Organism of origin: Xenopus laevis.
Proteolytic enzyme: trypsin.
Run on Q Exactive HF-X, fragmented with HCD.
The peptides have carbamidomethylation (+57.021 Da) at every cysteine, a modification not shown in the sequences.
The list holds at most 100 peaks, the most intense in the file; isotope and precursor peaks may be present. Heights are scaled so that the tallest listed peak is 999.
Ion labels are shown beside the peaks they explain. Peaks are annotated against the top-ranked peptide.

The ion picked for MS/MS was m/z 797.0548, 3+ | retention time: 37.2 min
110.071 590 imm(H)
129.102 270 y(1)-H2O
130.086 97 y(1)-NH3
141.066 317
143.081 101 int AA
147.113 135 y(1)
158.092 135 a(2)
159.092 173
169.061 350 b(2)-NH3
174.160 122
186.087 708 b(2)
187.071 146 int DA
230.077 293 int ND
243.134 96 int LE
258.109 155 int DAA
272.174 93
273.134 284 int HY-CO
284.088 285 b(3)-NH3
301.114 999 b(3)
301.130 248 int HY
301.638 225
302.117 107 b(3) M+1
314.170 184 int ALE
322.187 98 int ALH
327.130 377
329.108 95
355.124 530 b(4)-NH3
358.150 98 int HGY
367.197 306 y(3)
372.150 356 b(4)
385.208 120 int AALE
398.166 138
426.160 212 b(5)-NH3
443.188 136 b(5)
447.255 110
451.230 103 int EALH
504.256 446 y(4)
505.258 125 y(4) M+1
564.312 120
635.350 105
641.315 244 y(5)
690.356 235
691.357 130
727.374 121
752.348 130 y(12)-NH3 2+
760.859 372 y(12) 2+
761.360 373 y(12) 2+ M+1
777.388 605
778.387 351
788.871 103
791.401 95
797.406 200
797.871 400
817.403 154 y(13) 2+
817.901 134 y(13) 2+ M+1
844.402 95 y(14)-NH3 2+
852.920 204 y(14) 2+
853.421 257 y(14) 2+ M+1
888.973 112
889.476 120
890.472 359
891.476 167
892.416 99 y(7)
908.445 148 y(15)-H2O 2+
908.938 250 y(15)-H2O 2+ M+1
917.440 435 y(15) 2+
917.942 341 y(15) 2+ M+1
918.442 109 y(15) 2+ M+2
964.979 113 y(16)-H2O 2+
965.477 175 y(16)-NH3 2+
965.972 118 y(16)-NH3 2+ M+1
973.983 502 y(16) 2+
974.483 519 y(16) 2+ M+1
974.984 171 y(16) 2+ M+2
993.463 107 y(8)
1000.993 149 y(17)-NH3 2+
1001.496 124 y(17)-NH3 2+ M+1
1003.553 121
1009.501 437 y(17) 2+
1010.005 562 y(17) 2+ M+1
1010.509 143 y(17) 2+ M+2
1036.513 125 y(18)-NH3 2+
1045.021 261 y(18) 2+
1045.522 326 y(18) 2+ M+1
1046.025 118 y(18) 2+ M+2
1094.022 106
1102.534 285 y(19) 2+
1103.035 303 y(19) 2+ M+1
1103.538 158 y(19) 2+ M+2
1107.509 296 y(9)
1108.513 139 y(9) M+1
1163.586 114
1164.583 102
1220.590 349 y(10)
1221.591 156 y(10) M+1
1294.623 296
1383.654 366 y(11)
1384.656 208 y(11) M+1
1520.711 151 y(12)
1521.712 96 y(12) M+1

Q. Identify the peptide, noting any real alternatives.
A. ANDAALEALHYINTNHHHGYK (99%)